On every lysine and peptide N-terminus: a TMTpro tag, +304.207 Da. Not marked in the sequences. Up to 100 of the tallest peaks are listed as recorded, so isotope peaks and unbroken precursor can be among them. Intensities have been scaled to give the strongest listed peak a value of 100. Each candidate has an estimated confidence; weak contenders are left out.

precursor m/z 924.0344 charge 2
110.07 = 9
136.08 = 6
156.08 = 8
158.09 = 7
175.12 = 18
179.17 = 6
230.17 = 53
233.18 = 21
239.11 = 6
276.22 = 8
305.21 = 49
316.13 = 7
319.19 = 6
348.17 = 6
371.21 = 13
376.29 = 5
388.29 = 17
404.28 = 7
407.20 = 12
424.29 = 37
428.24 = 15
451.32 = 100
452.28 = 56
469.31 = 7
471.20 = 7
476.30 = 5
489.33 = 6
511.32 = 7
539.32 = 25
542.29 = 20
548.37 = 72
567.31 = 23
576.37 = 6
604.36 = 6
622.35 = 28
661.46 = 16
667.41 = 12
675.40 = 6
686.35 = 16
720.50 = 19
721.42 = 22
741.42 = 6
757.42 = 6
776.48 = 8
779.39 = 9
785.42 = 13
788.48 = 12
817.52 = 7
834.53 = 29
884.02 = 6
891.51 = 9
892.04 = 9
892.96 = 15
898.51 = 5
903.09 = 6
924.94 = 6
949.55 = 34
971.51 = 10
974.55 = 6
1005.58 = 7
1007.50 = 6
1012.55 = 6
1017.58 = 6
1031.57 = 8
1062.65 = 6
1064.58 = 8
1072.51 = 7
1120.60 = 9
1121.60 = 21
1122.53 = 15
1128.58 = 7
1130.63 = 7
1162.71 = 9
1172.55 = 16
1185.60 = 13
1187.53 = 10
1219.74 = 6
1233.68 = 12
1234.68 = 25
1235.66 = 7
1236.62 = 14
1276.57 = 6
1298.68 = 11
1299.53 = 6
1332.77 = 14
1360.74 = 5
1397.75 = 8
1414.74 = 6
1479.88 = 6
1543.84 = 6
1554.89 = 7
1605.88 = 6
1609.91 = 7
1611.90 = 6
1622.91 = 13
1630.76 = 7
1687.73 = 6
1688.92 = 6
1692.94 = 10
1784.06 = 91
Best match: FSM[Oxidation]VIDNGIVK (prob. 0.99)
Modifications: oxidation on M3; Formula: C71[13C]14H141N15[15N]4O23S; Error: +1.2 ppm; Bonds covered: 8 of 10; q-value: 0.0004; From protein: Peroxiredoxin-5, mitochondrial (Prdx5, P99029); Residues: 177-187; Species: Mus musculus; Neutral mass: 1846.054 Da; Order not fixed by the main ion series: G8-V10
Peak assignments: 305.21 (tag ion) | 424.29 (a1) | 451.32 (y1) | 452.28 (b1) | 511.32 (a2) | 539.32 (b2) | 622.35 (b3-CH4SO) | 686.35 (b3) | 720.50 (y4) | 721.42 (b4-CH4SO) | 785.42 (b4) | 817.52 (y5-NH3) | 834.53 (y5) | 892.04 (precursor-CH4SO^2) | 898.51 (b5) | 1062.65 (y7) | 1120.60 (b8-CH4SO) | 1233.68 (b9-CH4SO)

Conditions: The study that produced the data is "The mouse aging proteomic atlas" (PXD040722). Sample organism: Mus musculus. Recorded for this sample: strain: C57BL/6J; genotype: wild type; mixed in run: ages 6, 15, 24 and 30 months. Cleavage enzyme: trypsin. Acquisition was done on Orbitrap Fusion Lumos.